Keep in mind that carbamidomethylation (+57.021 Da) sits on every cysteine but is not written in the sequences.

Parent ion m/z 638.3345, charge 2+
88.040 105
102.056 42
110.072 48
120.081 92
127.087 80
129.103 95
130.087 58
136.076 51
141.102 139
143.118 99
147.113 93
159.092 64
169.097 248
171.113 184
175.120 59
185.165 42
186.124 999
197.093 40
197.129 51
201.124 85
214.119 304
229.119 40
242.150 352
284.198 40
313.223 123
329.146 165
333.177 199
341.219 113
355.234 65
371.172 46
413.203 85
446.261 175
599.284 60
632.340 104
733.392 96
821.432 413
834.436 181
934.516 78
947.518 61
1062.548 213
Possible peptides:
1) NVDITTWLGEK (confidence 0.99)
Chemical formula: C57H90N14O19
Precursor mass error: +3.0 ppm
Matched intensity: 56%
Backbone bonds with an ion: 8 of 10
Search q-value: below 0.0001
Protein match: Phosphoenolpyruvate carboxykinase [GTP] (pck-2, O02286)
Protein's organism: Caenorhabditis elegans
Measured neutral mass: 1274.654 Da
Stretches of unproven order: N1-V2, G9-E10
Explained peaks: 88.040 [imm(D)], 102.056 [imm(E)], 129.103 [y1-H2O], 130.087 [y1-NH3], 147.113 [y1], 159.092 [imm(W)], 186.124 [a2], 197.093 [b2-NH3], 201.124 [int DI-CO], 214.119 [b2], 229.119 [int DI], 329.146 [b3], 333.177 [y3], 446.261 [y4], 632.340 [y5], 733.392 [y6], 834.436 [y7], 947.518 [y8], 1062.548 [y9]
Apparently also in the isolation window: VAAVIPAFPYAR [z=2] - 171.113 [b2], 175.120 [y1], 242.150 [b3], 341.219 [b4], 821.432 [y7], 934.516 [y8]

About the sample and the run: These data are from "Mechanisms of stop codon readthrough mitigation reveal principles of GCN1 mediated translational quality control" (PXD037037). The study covers Caenorhabditis elegans and Homo sapiens. Proteins were proteolysed with trypsin. These are HCD spectra acquired on Q Exactive HF.